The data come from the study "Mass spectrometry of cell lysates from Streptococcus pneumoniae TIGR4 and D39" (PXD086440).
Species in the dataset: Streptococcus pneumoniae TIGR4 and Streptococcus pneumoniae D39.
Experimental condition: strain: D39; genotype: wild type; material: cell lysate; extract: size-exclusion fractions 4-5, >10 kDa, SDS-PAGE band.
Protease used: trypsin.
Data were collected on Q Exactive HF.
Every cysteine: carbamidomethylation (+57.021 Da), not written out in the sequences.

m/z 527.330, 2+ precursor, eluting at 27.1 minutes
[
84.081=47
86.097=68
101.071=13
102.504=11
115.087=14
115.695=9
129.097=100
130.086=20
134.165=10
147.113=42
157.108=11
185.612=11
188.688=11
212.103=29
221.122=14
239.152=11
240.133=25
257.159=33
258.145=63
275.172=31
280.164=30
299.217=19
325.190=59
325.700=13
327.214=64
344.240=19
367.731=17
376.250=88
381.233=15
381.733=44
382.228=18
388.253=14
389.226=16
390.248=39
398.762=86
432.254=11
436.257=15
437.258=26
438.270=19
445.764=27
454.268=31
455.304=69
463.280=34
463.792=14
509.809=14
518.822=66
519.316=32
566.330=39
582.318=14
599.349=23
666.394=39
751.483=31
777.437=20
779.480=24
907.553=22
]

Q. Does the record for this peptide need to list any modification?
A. No modification to report.

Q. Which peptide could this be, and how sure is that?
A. RAVKPNLQK
Confidence in the match: 99%

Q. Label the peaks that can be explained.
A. 455.304 b4; 86.097 immonium L/I; 518.822 prec-NH3²⁺; 327.214 b3; 258.145 y2-NH3; 325.190 b6-NH3²⁺; 84.081 immonium K-NH3; 381.733 b7-NH3²⁺; 147.113 y1; 390.248 b7²⁺; 666.394 b6; 257.159 y2-H2O; 275.172 y2; 212.103 internal-PN; 445.764 b8-NH3²⁺; 779.480 b7; 599.349 y5; 907.553 b8; 130.086 y1-NH3; 299.217 a3; 388.253 y3; 582.318 y5-NH3; 101.071 immonium Q

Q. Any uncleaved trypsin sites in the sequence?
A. Yes, 1: after R1.

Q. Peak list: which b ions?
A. b3, b4, b6, b7 and b8.

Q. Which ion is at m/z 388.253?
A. The peak at m/z 388.253 comes from y3, that is, the last 3 residues (LQK), charge 1+.

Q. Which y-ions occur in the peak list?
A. y1, y2, y3 and y5.